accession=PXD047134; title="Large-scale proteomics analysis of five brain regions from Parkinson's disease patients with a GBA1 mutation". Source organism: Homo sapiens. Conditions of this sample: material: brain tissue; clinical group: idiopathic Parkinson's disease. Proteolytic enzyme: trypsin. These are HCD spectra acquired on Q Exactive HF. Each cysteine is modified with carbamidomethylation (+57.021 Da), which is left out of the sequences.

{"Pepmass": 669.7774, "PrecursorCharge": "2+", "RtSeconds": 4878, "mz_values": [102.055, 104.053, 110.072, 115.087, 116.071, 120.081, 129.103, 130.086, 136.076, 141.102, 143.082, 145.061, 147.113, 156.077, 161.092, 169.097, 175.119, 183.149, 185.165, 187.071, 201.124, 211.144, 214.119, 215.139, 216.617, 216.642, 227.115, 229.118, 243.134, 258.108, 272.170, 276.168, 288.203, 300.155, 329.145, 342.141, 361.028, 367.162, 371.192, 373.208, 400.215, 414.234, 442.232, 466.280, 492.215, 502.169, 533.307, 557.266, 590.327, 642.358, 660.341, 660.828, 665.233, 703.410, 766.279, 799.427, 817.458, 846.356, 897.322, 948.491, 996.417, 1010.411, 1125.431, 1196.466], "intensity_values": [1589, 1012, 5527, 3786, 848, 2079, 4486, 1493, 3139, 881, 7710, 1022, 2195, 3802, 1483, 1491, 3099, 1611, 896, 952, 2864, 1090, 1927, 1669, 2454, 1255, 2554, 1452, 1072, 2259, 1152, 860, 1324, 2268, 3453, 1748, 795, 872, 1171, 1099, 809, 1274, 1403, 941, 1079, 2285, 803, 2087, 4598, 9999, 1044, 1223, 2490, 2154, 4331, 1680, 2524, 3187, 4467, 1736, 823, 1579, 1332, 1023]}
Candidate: AAADLMTYCDAH
Confidence: 0.99
Modifications: only the fixed ones | Chemical formula: C55H83N15O20S2 | Matched intensity: 44% | Bond coverage: 10 of 11 | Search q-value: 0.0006 | Stretches of unproven order: none
Peak assignments:
Imm-M	104.05
Imm-H	110.07
a2	115.09
Imm-Y	136.08
b2	143.08
y1	156.08
b3	214.12
y2	227.12
int. AAD	258.11
int. ADL	300.16
b4	329.15
y3	342.14
int. AADL	371.19
a5	414.23
b5	442.23
y4	502.17
y5	665.23
y6	766.28
y7	897.32
y8	1010.41
y9	1125.43
y10	1196.47